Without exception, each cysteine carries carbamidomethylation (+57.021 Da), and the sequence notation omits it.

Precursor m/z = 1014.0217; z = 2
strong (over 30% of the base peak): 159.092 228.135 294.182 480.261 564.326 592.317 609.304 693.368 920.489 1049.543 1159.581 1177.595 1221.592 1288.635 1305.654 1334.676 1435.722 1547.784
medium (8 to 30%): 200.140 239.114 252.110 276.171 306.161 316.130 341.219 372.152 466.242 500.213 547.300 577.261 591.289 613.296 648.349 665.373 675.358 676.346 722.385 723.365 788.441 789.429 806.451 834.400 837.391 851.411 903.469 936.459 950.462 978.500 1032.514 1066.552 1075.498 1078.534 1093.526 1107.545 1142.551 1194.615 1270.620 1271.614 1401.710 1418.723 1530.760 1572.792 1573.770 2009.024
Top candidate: INLNHTLNEQQIEWFK
Estimated confidence: 0.99
Modifications: none
Elemental formula: C92H139N25O27
Calculated monoisotopic mass: 2026.0272 Da
Mass error: +0.8 ppm
Explained intensity: 81%
Backbone bonds with an ion: 13 of 15
From protein: aconitate hydratase (g.37025, A0A1B6G2I2)
Residues: 525-540
Measured neutral mass: 2026.029 Da
Assignments: Imm-W 159.092, a2+ 200.140, b2+ 228.135, internal-HT 239.114, internal-NH 252.110, y2-H2O+ 276.171, y2+ 294.182, internal-EW 316.130, b3+ 341.219, internal-NEQ 372.152, internal-LNHT 466.242, y3+ 480.261, internal-NEQQ 500.213, a5+ 564.326, y4-H2O+ 591.289, b5+ 592.317, y4+ 609.304, a6+ 665.373, b6-H2O+ 675.358, b6-NH3+ 676.346, b6+ 693.368, y5+ 722.385, b7-H2O+ 788.441, b7-NH3+ 789.429, b7+ 806.451, b8-NH3+ 903.469, b8+ 920.489, y7+ 978.500, b9-NH3+ 1032.514, b9+ 1049.543, y8+ 1107.545, b10-H2O+ 1159.581, b10+ 1177.595, y9+ 1221.592, b11-NH3+ 1288.635, b11+ 1305.654, y10+ 1334.676, b12-NH3+ 1401.710, y11+ 1435.722, b13-NH3+ 1530.760, b13+ 1547.784, y12+ 1572.792

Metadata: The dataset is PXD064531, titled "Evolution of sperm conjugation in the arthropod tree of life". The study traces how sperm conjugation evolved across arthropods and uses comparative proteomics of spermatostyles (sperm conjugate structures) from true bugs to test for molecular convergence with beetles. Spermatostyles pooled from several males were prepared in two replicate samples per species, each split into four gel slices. Conditions of this sample: organism: Cuerna striata; material: spermatostyles (pooled from several males); extract: SDS-PAGE gel slice, in-gel tryptic digest; fraction: gel slice 2. Proteins were subjected to digestion with trypsin. Spectra were acquired on Orbitrap Fusion Lumos.